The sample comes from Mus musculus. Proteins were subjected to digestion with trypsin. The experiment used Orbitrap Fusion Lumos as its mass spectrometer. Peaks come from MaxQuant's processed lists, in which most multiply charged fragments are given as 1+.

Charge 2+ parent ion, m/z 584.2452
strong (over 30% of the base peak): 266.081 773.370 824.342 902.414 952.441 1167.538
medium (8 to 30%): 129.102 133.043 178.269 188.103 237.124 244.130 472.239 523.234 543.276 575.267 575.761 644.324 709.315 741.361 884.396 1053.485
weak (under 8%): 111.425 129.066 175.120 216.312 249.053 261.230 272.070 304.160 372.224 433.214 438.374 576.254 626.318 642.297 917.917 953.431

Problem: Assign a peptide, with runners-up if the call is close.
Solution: {"KN(+0.98)EVATEEC(+57.02)S": "high"}

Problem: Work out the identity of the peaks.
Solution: imm. C(cam) 133.04; b2 244.13; y2 266.08; b4 472.24; b5 543.28; b6-H2O 626.32; b6 644.32; b7 773.37; b8-H2O 884.40; b8 902.41

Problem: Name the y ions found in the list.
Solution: y2.

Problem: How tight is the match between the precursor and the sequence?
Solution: Compared with the calculated m/z (584.2453), the error amounts to -0.2 ppm.

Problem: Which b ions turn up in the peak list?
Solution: b2, b4, b5, b6, b7 and b8.

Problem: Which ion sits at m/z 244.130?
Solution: The signal at m/z 244.130 is annotated b2: the first 2 residues (KN), charge 1+.